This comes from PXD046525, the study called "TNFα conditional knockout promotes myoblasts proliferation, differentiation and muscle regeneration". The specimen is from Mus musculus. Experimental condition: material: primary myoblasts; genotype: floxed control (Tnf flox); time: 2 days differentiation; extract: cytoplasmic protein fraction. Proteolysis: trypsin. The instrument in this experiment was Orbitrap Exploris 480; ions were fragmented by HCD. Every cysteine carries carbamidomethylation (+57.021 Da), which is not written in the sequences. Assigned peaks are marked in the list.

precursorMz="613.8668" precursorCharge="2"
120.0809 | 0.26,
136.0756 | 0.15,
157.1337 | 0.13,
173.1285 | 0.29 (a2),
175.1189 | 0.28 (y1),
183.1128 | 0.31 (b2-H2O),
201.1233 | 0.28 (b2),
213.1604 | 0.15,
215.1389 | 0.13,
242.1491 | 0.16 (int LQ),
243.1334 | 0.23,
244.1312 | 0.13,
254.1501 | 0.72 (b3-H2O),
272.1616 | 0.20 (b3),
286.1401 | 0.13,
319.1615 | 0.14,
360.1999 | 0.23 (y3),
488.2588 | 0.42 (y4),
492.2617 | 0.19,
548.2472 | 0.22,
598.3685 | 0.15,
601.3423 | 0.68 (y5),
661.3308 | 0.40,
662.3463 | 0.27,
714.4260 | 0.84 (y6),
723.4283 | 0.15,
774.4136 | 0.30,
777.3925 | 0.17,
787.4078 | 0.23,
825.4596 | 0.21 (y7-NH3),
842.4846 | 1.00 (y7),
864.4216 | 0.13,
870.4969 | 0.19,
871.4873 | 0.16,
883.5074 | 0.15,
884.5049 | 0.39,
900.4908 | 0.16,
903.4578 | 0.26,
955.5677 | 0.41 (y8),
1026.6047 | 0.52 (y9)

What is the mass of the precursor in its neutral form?
The value is 1225.719 Da, the product of (m/z − 1.00728) and 2.

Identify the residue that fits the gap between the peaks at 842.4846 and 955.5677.
They sit 113.0831 apart, and that matches leucine or isoleucine (L/I) (residue mass 113.0841).

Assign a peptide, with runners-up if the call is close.
#1 VTALQLLQANR, probability 99%